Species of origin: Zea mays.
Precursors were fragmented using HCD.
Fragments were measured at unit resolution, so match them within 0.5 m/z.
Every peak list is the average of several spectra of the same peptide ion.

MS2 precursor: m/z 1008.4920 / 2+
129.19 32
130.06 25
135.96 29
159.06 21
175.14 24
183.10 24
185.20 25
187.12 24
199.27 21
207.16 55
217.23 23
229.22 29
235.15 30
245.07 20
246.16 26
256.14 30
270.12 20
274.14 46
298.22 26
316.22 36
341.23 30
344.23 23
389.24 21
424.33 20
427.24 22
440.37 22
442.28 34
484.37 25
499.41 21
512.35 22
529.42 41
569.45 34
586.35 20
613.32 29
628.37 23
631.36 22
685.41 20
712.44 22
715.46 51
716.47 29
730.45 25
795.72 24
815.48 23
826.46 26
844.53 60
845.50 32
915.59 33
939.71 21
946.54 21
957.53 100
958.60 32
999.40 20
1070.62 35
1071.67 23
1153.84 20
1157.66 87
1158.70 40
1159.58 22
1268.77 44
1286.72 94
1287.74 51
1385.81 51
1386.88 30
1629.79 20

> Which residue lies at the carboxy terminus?
Lysine (K).

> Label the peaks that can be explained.
y1-H2O 129.19, a2 159.06, b2 187.12, a3 246.16, b3-H2O 256.14, b3 274.14, y4-H2O 424.33, y4 442.28, b5-H2O 484.37, y5-NH3 512.35, y5 529.42, b6-H2O 613.32, y6 628.37, b6 631.36, b7-H2O 712.44, y7 715.46, y7 M+1 716.47, b7 730.45, y15^2 815.48, y8-H2O 826.46, y8 844.53, y8 M+1 845.50, y17^2 915.59, b9 946.54, y9 957.53, y9 M+1 958.60, parent-H2O^2 999.40, y10 1070.62, y10 M+1 1071.67, y11 1157.66, y11 M+1 1158.70, y12 1286.72, y12 M+1 1287.74, y13 1385.81, y13 M+1 1386.88, y15 1629.79

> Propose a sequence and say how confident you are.
ADSLDEVESILESVSHGTK
Probability correct: 0.99

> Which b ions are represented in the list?
b2, b3, b6, b7 and b9.

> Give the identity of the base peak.
The m/z 957.53 peak is y9, meaning the last 9 residues (LESVSHGTK), charge 1+.

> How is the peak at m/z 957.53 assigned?
The peak at m/z 957.53 belongs to y9, i.e. the last 9 residues (LESVSHGTK), charge 1+.